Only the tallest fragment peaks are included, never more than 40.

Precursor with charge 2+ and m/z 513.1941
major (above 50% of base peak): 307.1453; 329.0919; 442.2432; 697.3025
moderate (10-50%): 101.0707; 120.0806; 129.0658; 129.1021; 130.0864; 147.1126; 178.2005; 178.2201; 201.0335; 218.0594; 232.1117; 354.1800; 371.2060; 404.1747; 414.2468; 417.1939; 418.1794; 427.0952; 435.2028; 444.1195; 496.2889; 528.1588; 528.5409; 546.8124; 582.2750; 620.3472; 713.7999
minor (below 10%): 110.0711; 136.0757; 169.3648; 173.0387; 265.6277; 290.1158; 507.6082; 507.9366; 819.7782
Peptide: C(pyrocam)GQDFQC(cam)K, probability 75%; or something unlisted, probability 25%
Annotation:
mz,ion
147.1126,y1
307.1453,y2
435.2028,y3
582.2750,y4
697.3025,y5
201.0335,b2
329.0919,b3
444.1195,b4
129.1021,y1-H2O
130.0864,y1-NH3
290.1158,y2-NH3
417.1939,y3-H2O
418.1794,y3-NH3
404.1747,y6-H2O(2+)
427.0952,b4-NH3
173.0387,a2
101.0707,imm Q
120.0806,imm F

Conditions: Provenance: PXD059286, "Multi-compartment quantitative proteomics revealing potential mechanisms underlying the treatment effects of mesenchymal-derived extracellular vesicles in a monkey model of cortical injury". The sample was taken from Macaca mulatta. Digestion was done with trypsin. Measured on Orbitrap Fusion Lumos (HCD).